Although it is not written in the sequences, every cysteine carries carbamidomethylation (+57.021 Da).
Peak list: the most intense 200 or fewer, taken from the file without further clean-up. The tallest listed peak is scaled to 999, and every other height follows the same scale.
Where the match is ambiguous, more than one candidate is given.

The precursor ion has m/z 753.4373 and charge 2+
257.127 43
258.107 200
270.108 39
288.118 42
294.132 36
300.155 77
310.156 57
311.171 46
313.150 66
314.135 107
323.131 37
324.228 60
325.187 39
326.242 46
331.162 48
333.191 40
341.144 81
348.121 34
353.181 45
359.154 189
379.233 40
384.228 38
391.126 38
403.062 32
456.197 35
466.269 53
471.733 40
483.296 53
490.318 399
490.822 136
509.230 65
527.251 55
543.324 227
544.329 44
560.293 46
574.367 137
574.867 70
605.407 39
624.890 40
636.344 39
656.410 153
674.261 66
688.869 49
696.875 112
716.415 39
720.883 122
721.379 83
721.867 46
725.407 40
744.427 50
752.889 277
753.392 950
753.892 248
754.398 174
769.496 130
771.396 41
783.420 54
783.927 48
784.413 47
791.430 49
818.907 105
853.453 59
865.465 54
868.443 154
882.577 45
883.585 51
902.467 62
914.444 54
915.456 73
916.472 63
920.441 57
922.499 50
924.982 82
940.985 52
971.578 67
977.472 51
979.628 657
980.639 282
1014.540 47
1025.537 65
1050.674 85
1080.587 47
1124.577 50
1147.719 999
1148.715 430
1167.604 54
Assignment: ADATPAPLLLPLSAR
ID confidence: 99%
Modifications: none
Backbone bonds with an ion: 9 of 14
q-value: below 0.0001
Observed mass: 1504.860 Da
Residues whose order the peaks leave open: A1-A3, P11-L12, S13-R15
Assigned peaks: b3 258.11; internal DAT-H2O 270.11; internal DAT 288.12; internal PLL 324.23; a4 331.16; y3 333.19; b4-H2O 341.14; b4 359.15; internal PAPL 379.23; y9²⁺ 490.32; y9²⁺ isotope 490.82; b6-H2O 509.23; b6 527.25; y5 543.32; y5 isotope 544.33; y11²⁺ 574.37; y11²⁺ isotope 574.87; internal PAPLLL 605.41; y12²⁺ 624.89; y6 656.41; precursor-H2O²⁺ 744.43; y7 769.50; y8 882.58; y9 979.63; y9 isotope 980.64; y10 1050.67; y11 1147.72; y11 isotope 1148.72

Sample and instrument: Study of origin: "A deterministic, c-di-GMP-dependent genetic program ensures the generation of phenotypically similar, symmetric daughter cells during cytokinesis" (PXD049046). The sample originates from Myxococcus xanthus. Conditions of this sample: material: cells; treatment: biotin 100 µM and cephalexin 35 µg/ml; time: 4 h; medium: 1% CTT liquid medium; extract: streptavidin enrichment of biotinylated proteins, on-bead tryptic digest. Digestion of the proteins employed trypsin. Fragmentation by HCD; spectra measured on Orbitrap Exploris 480.